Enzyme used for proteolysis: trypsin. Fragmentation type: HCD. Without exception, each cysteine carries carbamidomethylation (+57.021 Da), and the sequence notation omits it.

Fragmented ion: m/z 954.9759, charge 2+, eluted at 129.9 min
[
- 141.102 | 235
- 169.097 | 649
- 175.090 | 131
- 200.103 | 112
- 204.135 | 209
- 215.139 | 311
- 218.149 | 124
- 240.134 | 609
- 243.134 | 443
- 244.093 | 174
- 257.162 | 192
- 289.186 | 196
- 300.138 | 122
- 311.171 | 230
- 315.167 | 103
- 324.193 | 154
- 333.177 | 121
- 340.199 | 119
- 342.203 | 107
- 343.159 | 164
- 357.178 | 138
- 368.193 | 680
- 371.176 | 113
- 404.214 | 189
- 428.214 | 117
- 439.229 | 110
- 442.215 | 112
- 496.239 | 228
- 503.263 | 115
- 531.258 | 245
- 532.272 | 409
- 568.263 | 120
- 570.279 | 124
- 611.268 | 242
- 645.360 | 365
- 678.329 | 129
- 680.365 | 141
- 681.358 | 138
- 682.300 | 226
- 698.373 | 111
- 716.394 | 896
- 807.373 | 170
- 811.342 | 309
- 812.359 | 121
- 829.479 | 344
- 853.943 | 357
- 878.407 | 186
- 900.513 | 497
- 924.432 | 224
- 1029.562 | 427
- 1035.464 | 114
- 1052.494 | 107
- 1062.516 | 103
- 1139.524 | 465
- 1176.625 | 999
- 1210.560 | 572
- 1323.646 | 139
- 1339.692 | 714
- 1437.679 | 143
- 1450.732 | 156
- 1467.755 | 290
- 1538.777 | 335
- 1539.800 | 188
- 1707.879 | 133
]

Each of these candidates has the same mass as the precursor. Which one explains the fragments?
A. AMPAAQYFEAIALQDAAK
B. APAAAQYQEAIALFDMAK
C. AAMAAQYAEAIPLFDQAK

Answer: A
In terms of matched b and y ions, the counts are 18 for A, 4 for B and 1 for C.

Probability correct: 99%
Peaks accounted for: 218.149 y2 +AK, 289.186 y3 +A, 404.214 y4 +D, 532.272 y5 +Q, 645.360 y6 +L, 716.394 y7 +A, 829.479 y8 +I, 900.513 y9 +A, 1029.562 y10 +E, 1176.625 y11 +F, 1339.692 y12 +Y, 1467.755 y13 +Q, 1538.777 y14 +A, 853.943 y16^2 +PA, 300.138 b3 +AMP, 371.176 b4 +A, 442.215 b5 +A, 570.279 b6 +Q, 1450.732 y13-17, 175.090 a2, 141.102 int(PA-28), 169.097 int(PA), 200.103 int(AQ), 240.134 int(PAA), 244.093 int(QD), 357.178 int(LQD), 368.193 int(PAAQ), 428.214 int(ALQD), 531.258 int(PAAQY), 678.329 int(PAAQYF)